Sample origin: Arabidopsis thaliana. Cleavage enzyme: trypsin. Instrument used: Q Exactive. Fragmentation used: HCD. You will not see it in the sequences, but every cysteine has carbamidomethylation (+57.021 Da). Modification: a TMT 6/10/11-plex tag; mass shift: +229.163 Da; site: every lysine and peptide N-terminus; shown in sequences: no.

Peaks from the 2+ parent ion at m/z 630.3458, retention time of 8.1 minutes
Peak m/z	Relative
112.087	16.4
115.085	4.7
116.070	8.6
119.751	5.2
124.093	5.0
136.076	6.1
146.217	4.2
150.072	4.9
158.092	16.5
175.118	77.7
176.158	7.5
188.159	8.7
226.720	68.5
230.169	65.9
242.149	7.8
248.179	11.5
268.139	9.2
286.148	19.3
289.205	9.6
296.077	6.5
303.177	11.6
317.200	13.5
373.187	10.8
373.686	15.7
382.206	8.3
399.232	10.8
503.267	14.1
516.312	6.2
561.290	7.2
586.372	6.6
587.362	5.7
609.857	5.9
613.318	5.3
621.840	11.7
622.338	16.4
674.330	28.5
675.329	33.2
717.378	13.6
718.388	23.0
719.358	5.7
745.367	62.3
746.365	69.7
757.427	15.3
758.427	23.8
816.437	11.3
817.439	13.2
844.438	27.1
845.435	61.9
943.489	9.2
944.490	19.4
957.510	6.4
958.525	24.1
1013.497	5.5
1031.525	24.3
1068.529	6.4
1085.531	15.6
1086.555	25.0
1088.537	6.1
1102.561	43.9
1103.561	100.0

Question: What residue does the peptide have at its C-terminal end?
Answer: Arginine (R).

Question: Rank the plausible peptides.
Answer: SGEGNAVLQR (almost certain, 99%)

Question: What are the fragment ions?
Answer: 175.118: y1; 303.177: y2; 586.372: y5; 757.427: y7; 943.489: y9; 317.200: b1; 503.267: b3; 674.330: b5; 745.367: b6; 844.438: b7; 957.510: b8; 158.092: y1-17; 286.148: y2-17; 399.232: y3-17; 1068.529: b9-17; 289.205: a1; 717.378: a6; 816.437: a7; 621.840: precursor-17^2; 112.087: immonium R-17; 230.169: whole tag; 622.338: precursor-17^2+i

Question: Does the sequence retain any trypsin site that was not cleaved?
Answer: Zero.

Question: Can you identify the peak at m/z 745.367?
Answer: The signal at m/z 745.367 is annotated b6: the first 6 residues (SGEGNA), charge 1+.

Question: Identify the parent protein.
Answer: protein SLOW GREEN 1, chloroplastic (SG1, Q9LS48), residues 199 to 208; number of other genes with the same peptide: 1.

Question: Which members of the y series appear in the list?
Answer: y1, y2, y5, y7 and y9.